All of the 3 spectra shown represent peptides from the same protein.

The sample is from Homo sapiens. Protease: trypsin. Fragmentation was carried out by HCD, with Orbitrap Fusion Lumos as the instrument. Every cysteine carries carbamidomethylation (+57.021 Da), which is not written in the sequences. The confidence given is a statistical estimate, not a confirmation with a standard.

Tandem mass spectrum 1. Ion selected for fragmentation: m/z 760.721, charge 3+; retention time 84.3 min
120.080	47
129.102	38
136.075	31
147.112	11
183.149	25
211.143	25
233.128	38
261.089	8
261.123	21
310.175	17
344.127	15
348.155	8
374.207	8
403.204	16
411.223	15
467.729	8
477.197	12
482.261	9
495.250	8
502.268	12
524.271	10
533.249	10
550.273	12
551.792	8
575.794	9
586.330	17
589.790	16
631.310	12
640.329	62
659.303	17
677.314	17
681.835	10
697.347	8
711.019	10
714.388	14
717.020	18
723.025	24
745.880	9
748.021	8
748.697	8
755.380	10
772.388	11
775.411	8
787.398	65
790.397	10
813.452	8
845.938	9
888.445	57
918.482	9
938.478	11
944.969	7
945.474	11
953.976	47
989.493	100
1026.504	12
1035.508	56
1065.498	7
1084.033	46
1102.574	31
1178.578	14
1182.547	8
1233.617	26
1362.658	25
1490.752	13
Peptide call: IPYSESIKEMLTTFGTATYK
Certainty: 0.99
Peaks accounted for:
147.112  y1
310.175  y2
411.223  y3
482.261  y4
640.329  y6
787.398  y7
888.445  y8
989.493  y9
495.250  y9(2+)
1102.574  y10
551.792  y10(2+)
1233.617  y11
1362.658  y12
681.835  y12(2+)
1490.752  y13
745.880  y13(2+)
845.938  y15(2+)
953.976  y17(2+)
1035.508  y18(2+)
1084.033  y19(2+)
723.025  y19(3+)
211.143  b2
374.207  b3
677.314  b6
790.397  b7
524.271  b9(2+)
1178.578  b10
589.790  b10(2+)
129.102  y1-H2O
944.969  y17-H2O(2+)
1026.504  y18-H2O(2+)
659.303  b6-H2O
772.388  b7-H2O
183.149  a2
233.128  internal PY-CO
261.089  internal EM
261.123  internal PY
348.155  internal PYS
477.197  internal PYSE
502.268  internal IKEM
120.080  immonium F
136.075  immonium Y
945.474  y17-H2O(2+) 13C

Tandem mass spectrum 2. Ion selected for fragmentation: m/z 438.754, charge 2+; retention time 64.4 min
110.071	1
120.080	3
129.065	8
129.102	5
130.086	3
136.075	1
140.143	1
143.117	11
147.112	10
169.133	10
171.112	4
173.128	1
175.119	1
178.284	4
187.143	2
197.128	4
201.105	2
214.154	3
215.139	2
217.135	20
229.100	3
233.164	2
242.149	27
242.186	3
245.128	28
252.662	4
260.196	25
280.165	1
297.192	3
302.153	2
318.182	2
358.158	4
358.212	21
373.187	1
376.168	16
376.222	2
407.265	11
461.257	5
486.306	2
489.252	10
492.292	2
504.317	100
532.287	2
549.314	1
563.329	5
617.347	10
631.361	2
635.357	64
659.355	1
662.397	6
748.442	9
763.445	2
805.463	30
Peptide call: AGIMPFLK
Certainty: 0.99
Peaks accounted for:
147.112  y1
260.196  y2
407.265  y3
504.317  y4
252.662  y4(2+)
635.357  y5
318.182  y5(2+)
748.442  y6
805.463  y7
129.065  b2
242.149  b3
373.187  b4
129.102  y1-H2O
130.086  y1-NH3
242.186  y2-H2O
486.306  y4-H2O
214.154  a3
143.117  internal GI-CO
171.112  internal GI
201.105  internal MP-CO
217.135  internal PF-CO
229.100  internal MP
245.128  internal PF
302.153  internal GIM
358.212  internal PFL
376.168  internal MPF
489.252  internal IMPF
120.080  immonium F

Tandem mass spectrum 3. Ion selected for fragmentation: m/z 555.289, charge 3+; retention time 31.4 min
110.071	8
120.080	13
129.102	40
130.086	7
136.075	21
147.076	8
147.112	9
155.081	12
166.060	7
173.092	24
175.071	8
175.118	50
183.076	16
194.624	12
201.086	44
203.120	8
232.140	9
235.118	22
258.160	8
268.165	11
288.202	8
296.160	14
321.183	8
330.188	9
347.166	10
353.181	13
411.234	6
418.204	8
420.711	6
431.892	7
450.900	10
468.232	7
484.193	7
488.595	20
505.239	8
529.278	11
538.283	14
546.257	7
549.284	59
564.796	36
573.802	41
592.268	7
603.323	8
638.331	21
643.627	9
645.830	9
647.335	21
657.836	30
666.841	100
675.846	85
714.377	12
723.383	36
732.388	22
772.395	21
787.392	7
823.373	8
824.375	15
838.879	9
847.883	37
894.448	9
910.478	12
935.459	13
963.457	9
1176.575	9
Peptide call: EAIGFATTVDRDGRR
Certainty: 0.99
Peaks accounted for:
175.118  y1
194.624  y3(2+)
330.188  y5(2+)
538.283  y9(2+)
573.802  y10(2+)
647.335  y11(2+)
675.846  y12(2+)
450.900  y12(3+)
732.388  y13(2+)
488.595  y13(3+)
201.086  b2
321.183  y5-H2O(2+)
529.278  y9-H2O(2+)
564.796  y10-H2O(2+)
638.331  y11-H2O(2+)
666.841  y12-H2O(2+)
723.383  y13-H2O(2+)
183.076  b2-H2O
296.160  b3-H2O
353.181  b4-H2O
173.092  a2
549.284  precursor-H2O(3+)
120.080  immonium F

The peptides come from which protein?
E3 ubiquitin-protein ligase UBR2 (UBR2, Q8IWV8).